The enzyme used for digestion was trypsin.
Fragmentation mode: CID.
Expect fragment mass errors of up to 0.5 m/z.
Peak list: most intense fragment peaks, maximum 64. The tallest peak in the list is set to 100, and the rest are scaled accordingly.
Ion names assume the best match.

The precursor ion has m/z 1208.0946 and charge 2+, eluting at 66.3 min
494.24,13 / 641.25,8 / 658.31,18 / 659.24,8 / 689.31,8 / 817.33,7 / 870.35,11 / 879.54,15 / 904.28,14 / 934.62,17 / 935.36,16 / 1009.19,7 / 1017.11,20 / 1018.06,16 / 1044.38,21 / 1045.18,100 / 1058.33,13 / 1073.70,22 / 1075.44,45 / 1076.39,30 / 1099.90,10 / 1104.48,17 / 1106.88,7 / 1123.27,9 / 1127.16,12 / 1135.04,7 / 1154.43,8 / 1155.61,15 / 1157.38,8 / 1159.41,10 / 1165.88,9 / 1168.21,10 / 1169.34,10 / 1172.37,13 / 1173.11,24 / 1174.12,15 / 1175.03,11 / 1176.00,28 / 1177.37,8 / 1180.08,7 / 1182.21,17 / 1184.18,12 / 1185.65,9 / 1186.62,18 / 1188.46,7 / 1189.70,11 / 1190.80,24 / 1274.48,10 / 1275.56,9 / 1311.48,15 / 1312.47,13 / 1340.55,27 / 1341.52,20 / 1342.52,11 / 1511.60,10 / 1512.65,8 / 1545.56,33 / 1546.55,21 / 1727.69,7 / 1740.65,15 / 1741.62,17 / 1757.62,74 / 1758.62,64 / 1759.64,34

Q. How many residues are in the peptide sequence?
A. It contains 23 residues.

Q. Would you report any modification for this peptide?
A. The answer is no.

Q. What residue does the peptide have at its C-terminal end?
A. Lysine, K.

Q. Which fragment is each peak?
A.
  689.31 y6
  817.33 y8
  904.28 y9
  1075.44 y11
  1311.48 y13
  1545.56 y15
  1757.62 y17
  879.54 y17 2+
  1017.11 y19 2+
  658.31 b6
  870.35 b8
  1104.48 b10
  1340.55 b12
  1511.60 b14
  1135.04 b22 2+
  1058.33 y11-NH3
  1740.65 y17-NH3
  641.25 b6-NH3
  659.24 b6 isotope
  1076.39 y11 isotope
  1312.47 y13 isotope
  1341.52 b12 isotope
  1512.65 b14 isotope
  1546.55 y15 isotope
  1741.62 y17-NH3 isotope
  1758.62 y17 isotope

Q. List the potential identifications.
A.
- LGVLFQPDSFVHGNSGAGNNWAK (firm, 99%)

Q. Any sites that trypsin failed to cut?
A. There are none.

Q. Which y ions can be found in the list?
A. y6, y8, y9, y11, y13, y15, y17 and y19.

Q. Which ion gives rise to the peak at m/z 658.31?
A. Identity of m/z 658.31: b6 - the first 6 residues (LGVLFQ), charge 1+.